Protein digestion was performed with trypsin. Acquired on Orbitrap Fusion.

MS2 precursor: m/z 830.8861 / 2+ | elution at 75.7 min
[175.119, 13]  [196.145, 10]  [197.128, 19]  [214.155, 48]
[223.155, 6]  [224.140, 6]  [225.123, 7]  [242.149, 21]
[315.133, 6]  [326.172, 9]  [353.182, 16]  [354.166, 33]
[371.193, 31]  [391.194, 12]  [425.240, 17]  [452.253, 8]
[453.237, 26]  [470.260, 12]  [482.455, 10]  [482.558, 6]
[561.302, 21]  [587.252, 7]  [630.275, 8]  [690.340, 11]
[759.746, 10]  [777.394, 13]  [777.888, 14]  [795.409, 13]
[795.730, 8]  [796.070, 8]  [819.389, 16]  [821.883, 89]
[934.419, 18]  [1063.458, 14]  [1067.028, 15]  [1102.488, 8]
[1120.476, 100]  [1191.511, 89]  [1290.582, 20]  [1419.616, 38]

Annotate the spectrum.
* 175.119 = y1
* 391.194 = y3
* 561.302 = y5
* 690.340 = y6
* 819.389 = y7
* 934.419 = y8
* 1063.458 = y9
* 1120.476 = y10
* 1191.511 = y11
* 1290.582 = y12
* 1419.616 = y13
* 242.149 = b2
* 371.193 = b3
* 470.260 = b4
* 587.252 = y11-18^2
* 224.140 = b2-18
* 225.123 = b2-17
* 353.182 = b3-18
* 354.166 = b3-17
* 452.253 = b4-18
* 453.237 = b4-17
* 214.155 = a2
* 821.883 = parent-18^2

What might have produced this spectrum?
QIEVAGEDEEGLTDR
Reliability: almost certain, 99%